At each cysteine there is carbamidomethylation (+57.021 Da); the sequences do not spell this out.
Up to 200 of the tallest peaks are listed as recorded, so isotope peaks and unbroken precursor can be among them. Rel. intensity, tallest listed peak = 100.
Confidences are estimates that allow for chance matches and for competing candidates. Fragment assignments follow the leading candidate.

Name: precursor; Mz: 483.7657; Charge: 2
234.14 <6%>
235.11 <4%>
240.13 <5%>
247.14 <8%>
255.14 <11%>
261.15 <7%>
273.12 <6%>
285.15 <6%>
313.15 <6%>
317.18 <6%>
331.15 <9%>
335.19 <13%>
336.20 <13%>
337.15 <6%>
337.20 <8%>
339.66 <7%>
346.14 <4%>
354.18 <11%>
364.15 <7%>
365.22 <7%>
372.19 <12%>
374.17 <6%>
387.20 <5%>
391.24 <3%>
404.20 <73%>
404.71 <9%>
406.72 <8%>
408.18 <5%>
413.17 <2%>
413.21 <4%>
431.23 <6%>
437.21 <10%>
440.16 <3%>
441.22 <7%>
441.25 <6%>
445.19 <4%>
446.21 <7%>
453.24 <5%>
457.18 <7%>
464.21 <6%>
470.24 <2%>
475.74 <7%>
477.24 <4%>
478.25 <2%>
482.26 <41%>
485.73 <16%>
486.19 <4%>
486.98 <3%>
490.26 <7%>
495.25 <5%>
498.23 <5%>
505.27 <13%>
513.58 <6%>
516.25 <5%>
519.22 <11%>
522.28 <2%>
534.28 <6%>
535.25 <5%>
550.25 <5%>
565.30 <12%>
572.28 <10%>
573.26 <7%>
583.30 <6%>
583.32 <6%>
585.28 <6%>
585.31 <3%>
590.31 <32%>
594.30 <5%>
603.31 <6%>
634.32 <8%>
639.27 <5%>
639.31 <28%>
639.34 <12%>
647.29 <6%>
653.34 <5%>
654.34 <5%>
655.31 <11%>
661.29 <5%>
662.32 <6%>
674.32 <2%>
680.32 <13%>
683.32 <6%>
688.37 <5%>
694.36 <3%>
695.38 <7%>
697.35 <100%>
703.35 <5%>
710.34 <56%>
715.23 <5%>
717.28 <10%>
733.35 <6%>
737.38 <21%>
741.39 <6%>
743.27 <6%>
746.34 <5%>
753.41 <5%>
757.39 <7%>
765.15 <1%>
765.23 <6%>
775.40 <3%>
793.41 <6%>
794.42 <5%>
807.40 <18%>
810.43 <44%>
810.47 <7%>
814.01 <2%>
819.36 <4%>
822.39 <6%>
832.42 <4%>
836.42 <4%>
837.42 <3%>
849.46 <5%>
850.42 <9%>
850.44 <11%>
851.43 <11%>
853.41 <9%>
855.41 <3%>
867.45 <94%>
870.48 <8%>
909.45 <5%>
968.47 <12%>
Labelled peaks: 234.14 (y2+), 335.19 (y3+), 583.30 (y5+), 697.35 (y6+), 810.43 (y7+), 867.45 (y8+), 317.18 (y3-H2O+), 565.30 (y5-H2O+), 680.32 (y6-NH3+), 793.41 (y7-NH3+), 850.44 (y8-NH3+), 285.15 (int. GLN), 464.21 (int. NTFT), 794.42 (y7-NH3+ 13C), 851.43 (y8-NH3+ 13C)
Interpretation: VGLNTFTSK
Certainty: 99%
Modifications: none | Chemical formula: C43H71N11O14 | Theoretical neutral mass: 965.5182 Da | Measured neutral mass: 965.517 Da | Order not shown by the fragments: T5-F6, S8-K9

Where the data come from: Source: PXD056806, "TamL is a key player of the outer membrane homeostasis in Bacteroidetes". Species of origin: Flavobacterium johnsoniae. Experimental condition: medium: CYE medium. The digesting enzyme was trypsin. Acquisition was done on timsTOF Pro.